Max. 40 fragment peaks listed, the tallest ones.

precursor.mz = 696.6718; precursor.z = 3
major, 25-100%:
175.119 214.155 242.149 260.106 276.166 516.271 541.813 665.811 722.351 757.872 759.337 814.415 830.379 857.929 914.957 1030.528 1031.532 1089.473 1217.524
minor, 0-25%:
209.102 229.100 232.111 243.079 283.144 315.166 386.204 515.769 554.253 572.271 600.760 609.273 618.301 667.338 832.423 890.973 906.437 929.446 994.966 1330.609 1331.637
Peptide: VC[Carbamidomethyl]NSLALLQC[Carbamidomethyl]VASH[Carbamidomethyl]SDTR, 65% or VC[Carbamidomethyl]NSLALLQC[Carbamidomethyl]VASHSD[Carbamidomethyl]TR, 5%
Explained peaks (top candidate):
175.119	y1+
214.155	internal LQ-CO
232.111	a2+
242.149	internal LQ
260.106	b2+
276.166	y2+
315.166	internal NSL
386.204	internal NSLA
600.760	y10-NH3++
609.273	y10++
665.811	y11++
722.351	y12++
757.872	y13++
759.337	y6+
814.415	y14++
830.379	y7+
857.929	y15++
906.437	y16-NH3++
914.957	y16++
929.446	y8+
994.966	y17++
1089.473	y9+
1217.524	y10+
1330.609	y11+

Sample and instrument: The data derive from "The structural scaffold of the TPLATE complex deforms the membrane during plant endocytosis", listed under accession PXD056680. Organism of origin: Arabidopsis thaliana. The study determines the structure and flexibility of the plant TPLATE endocytic complex by integrative structural approaches including crosslinking mass spectrometry. Proteins were proteolysed with trypsin.